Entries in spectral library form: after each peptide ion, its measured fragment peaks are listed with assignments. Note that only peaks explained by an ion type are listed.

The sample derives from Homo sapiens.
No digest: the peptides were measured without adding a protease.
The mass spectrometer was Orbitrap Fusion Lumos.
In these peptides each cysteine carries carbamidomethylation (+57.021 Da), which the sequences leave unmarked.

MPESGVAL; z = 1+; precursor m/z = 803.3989
(102.055,55) <imm E>
(104.053,127) <imm M>
(201.104,127) <a2>
(203.138,122) <y2>
(229.100,236) <b2>
(244.128,175) <internal SGV>
(296.124,96) <internal PES-H2O>
(314.134,474) <internal PES>
(315.165,102) <internal SGVA>
(358.142,442) <b3>
(371.155,327) <internal PESG>
(445.174,131) <b4>
(470.223,412) <internal PESGV>
(484.185,175) <b5-H2O>
(502.196,406) <b5>
(541.262,217) <internal PESGVA>
(573.270,1000) <a6>
(601.266,365) <b6>
(672.300,206) <b7>
(672.358,209) <y7>
Estimated confidence: confident, 99%

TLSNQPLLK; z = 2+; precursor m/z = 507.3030
(101.071,22) <imm Q>
(129.102,120) <y1-H2O>
(130.086,21) <y1-NH3>
(147.113,39) <y1>
(187.144,553) <a2>
(201.123,18) <internal LS>
(202.082,11) <internal SN>
(215.139,112) <b2>
(260.197,30) <y2>
(330.140,20) <internal SNQ>
(456.779,14) <y8^2+>
(470.333,166) <y4>
(581.366,20) <y5-NH3>
(598.392,25) <y5>
(712.436,78) <y6>
(782.447,16) <y7-NH3>
(799.466,1000) <y7>
(912.549,44) <y8>
Estimated confidence: confident, 99%